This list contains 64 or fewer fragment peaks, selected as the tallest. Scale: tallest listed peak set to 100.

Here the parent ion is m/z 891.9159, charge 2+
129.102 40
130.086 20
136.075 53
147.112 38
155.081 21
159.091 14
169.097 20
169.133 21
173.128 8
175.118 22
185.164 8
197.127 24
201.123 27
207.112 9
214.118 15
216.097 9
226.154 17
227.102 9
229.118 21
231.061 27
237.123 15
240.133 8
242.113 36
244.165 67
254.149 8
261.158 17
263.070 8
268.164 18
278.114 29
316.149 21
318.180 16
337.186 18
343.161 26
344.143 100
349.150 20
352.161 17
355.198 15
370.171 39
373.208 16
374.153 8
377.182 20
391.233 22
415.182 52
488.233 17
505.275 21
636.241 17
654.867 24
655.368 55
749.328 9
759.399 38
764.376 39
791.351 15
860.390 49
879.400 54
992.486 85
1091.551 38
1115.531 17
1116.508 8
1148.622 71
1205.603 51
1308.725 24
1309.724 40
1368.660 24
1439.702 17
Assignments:
| m/z | ion |
|---|---|
| 129.102 | y1-H2O |
| 130.086 | y1-NH3 |
| 136.075 | immonium Y |
| 147.112 | y1 |
| 201.123 | int. DI-CO |
| 214.118 | int. NV |
| 226.154 | y2-H2O |
| 229.118 | int. DI |
| 231.061 | b2 |
| 244.165 | y2 |
| 278.114 | int. YN |
| 316.149 | a3 |
| 344.143 | b3 |
| 349.150 | int. AYN |
| 377.182 | int. YNV |
| 391.233 | y3 |
| 415.182 | b4 |
| 488.233 | y8-NH3^2 |
| 505.275 | y4 |
| 764.376 | y6 |
| 791.351 | b7 |
| 879.400 | y7 |
| 992.486 | y8 |
| 1091.551 | y9 |
| 1205.603 | y10 |
| 1368.660 | y11 |
| 1439.702 | y12 |
Top hit: DDIAYNVIDMQNFPK
Match probability: 0.90
Calculated monoisotopic mass: 1781.8294 Da
Mass error: -6.8 ppm
Share of listed intensity explained: 55%
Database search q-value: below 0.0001
From protein: Phosphoglycerate dehydrogenase (PANT1444_LOCUS9812, A0A7S0ELT1)
Protein positions: 350-364
Measured neutral mass: 1781.817 Da
Stretches of unproven order: M10-Q11

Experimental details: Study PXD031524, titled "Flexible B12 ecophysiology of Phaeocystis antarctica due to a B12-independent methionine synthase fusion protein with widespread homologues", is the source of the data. Origin (species): Phaeocystis antarctica. Proteolysis: trypsin. Measured on Q Exactive.